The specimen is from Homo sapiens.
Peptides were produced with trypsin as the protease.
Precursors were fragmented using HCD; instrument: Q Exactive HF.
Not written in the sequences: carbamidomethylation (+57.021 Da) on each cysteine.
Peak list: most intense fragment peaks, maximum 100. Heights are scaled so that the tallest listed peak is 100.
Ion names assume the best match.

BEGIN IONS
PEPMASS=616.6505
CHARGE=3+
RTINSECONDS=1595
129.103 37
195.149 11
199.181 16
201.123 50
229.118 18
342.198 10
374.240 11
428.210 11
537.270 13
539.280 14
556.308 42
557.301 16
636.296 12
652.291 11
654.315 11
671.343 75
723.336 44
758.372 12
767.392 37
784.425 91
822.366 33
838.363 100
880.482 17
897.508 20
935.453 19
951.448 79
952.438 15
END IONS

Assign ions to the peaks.
mz,ion
129.103,y1-H2O+
201.123,a2+
229.118,b2+
374.240,y3+
537.270,y4+
539.280,b5-H2O+
557.301,b5+
652.291,y5+
654.315,b6-NH3+
671.343,b6+
723.336,y6+
767.392,b7-NH3+
784.425,b7+
838.363,y7+
880.482,b8-NH3+
897.508,b8+
951.448,y8+

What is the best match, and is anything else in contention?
{"DLKAENLLLDADM[+31.9898]NIK": 0.90}

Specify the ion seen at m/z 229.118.
The peak at m/z 229.118 belongs to b2+, i.e. the first 2 residues (DL), charge 1+.